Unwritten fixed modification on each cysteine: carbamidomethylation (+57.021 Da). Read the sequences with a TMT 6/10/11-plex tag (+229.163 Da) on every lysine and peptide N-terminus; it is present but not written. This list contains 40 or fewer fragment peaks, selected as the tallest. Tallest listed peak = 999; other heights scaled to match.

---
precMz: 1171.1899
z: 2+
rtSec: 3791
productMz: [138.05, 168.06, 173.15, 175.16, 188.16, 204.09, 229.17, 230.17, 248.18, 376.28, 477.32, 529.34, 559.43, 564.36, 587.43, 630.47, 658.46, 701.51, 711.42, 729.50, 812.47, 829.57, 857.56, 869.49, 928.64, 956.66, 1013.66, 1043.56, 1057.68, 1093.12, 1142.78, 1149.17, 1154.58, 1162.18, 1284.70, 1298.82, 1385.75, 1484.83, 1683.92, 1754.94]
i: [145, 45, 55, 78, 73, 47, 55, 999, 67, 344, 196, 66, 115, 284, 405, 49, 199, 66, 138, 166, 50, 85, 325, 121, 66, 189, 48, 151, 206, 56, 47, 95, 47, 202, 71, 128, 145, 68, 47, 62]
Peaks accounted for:
mz,ion
376.28,y1
477.32,y2
564.36,y3
711.42,y4
812.47,y5
869.49,y6
1043.56,y8
1284.70,y10
1385.75,y11
1484.83,y12
1683.92,y14
1754.94,y15
587.43,b1
658.46,b2
729.50,b3
857.56,b4
1057.68,b6
1298.82,b8
1154.58,y9-NH3
559.43,a1
630.47,a2
701.51,a3
829.57,a4
1162.18,p-H2O^2
230.17,cleaved tag
Best candidate: KAAQVTIQSSGTFSTK
Estimated confidence: 0.99
Modified residues: only the fixed ones
Calculated monoisotopic mass: 2340.3621 Da
Matched intensity: 80%
From protein: Alpha-2-macroglobulin (A2M, Q7SIH1)
Observed mass: 2340.365 Da
Residues whose order the peaks leave open: I7-Q8

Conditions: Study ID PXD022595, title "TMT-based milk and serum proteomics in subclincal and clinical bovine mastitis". Sample organism: Bos taurus. The sample: material: serum. The protease here was trypsin. Analysis was carried out on Q Exactive.